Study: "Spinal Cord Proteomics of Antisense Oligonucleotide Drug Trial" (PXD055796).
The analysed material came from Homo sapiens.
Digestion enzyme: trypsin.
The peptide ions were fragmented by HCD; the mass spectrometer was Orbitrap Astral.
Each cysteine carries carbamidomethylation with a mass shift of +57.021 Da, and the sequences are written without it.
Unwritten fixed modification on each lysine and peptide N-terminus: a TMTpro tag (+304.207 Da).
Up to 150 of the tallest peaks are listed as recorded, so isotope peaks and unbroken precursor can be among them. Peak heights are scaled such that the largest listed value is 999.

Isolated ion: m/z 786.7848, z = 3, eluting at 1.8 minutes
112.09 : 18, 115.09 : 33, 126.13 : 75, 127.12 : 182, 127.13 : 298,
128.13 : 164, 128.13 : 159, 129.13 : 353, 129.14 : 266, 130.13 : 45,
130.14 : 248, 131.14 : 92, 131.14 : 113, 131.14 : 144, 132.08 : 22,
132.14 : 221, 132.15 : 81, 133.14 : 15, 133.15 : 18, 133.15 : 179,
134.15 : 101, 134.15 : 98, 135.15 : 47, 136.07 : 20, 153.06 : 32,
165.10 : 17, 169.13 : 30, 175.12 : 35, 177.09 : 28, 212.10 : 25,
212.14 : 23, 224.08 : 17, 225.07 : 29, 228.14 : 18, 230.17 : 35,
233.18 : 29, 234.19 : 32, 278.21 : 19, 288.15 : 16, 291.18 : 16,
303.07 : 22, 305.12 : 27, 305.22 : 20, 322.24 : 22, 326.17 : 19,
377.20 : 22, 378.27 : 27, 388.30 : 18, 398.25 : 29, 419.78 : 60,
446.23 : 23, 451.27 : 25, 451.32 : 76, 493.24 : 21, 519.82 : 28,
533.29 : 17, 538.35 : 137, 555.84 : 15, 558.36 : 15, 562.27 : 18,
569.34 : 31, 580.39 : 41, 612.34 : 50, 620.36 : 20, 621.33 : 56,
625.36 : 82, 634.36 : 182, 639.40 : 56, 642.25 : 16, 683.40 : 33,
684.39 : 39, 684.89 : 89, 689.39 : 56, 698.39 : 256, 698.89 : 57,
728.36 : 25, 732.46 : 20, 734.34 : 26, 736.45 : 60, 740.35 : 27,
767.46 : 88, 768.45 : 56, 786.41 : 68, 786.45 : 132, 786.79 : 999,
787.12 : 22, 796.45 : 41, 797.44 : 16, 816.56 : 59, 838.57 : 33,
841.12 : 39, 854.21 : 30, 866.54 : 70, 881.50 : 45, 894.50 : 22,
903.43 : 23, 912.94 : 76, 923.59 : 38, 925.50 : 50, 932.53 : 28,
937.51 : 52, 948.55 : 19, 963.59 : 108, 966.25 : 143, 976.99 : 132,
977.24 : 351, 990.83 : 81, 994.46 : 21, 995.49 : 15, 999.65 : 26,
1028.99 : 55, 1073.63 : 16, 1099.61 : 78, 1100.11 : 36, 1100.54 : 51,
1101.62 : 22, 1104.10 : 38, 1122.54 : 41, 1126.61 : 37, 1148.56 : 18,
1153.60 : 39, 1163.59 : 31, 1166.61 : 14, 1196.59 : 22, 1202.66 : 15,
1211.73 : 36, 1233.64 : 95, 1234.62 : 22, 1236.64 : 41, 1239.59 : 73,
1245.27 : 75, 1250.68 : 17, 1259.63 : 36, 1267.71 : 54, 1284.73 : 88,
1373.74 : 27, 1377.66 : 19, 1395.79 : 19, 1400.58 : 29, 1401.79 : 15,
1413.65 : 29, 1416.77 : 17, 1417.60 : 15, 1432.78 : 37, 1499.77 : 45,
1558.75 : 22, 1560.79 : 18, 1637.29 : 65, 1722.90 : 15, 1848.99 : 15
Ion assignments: [(126.13, "tag reporter"), (127.12, "tag reporter"), (127.13, "tag reporter"), (128.13, "tag reporter"), (128.13, "tag reporter"), (129.13, "tag reporter"), (129.14, "tag reporter"), (130.13, "tag reporter"), (130.14, "tag reporter"), (131.14, "tag reporter"), (131.14, "tag reporter"), (131.14, "tag reporter"), (132.14, "tag reporter"), (132.15, "tag reporter"), (133.14, "tag reporter"), (133.15, "tag reporter"), (133.15, "tag reporter"), (134.15, "tag reporter"), (134.15, "tag reporter"), (135.15, "tag reporter"), (305.22, "intact tag"), (451.32, "y1"), (538.35, "y2"), (625.36, "b6-18^2+"), (634.36, "b6^2+"), (639.40, "y3"), (689.39, "b7-18^2+"), (698.39, "b7^2+"), (698.89, "b7^2+ isotope"), (767.46, "y4"), (786.79, "prec^3+"), (787.12, "prec^3+ isotope"), (796.45, "b9^2+"), (838.57, "a2"), (866.54, "y5"), (923.59, "b3"), (963.59, "y6"), (1073.63, "y7-18"), (1202.66, "y8-18"), (1250.68, "b6-17"), (1267.71, "b6"), (1395.79, "b7")]
Top candidate: KEGNTEQPVQTSK
ID confidence: near certain, 99%
Modifications: only the fixed ones; Elemental formula: C83[13C]21H175N21[15N]6O33; Calculated monoisotopic mass: 2357.3372 Da; Bonds covered: 8 of 12; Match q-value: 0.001; Species: Homo sapiens